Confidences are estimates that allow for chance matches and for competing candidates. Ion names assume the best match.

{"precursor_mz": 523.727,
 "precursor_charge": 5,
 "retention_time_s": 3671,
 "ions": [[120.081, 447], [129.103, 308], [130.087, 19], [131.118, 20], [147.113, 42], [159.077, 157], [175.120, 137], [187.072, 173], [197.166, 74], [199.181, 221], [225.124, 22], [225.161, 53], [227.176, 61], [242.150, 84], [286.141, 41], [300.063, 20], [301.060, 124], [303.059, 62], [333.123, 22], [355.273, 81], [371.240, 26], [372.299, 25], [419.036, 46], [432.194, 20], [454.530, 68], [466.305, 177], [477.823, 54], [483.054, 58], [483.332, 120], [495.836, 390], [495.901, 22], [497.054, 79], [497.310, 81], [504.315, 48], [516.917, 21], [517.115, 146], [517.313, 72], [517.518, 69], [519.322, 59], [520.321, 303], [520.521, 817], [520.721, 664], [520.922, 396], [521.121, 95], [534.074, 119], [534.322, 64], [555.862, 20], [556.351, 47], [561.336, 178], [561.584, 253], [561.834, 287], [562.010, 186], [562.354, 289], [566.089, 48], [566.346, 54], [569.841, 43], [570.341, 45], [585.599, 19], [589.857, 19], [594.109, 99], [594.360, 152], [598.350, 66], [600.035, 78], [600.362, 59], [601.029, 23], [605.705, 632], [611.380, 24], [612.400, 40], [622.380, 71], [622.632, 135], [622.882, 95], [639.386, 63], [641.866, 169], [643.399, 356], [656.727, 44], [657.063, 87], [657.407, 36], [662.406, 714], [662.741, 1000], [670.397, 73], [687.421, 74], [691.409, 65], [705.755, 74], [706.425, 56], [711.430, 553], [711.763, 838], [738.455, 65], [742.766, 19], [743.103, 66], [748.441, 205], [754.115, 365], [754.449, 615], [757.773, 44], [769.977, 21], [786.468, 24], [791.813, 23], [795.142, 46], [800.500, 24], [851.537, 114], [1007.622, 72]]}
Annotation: y1 175.120; y3 371.240; y5 662.406; y14^3 605.705; y15^3 643.399; y17^3 711.430; y18^3 754.115; y19^3 791.813; b3 355.273; b4 483.332; b6 687.421; b7 800.500; b13^3 519.322; b2-NH3 225.161; b4-NH3 466.305; b6-NH3 670.397; b13-NH3^2 769.977; parent-NH3^5 520.321; imm F 120.081; parent-NH3^5 M+1 520.521; parent-NH3^5 M+2 520.721; parent-NH3^5 M+3 520.922; y17^3 M+1 711.763; y18^3 M+1 754.449
Matches:
#1 KLIQFGLMKNLIRRLQKYPVR | high
Mods: none
Chemical formula: C121H208N36O26S
Monoisotopic mass: 2613.5781 Da
Share of listed intensity explained: 50%
Bond coverage: 9 of 20
From protein: GATOR1 complex protein NPRL2 (NPRL2, Q8WTW4)
Location: 312-332
Neutral mass: 2613.599 Da
Order taken from the database: K1-L2, F5-G6, M8-R13, R14-Q16, K17-Y18, P19-V20

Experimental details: The sample was prepared from Homo sapiens. Protein digestion was performed with trypsin. Fragmentation method: HCD.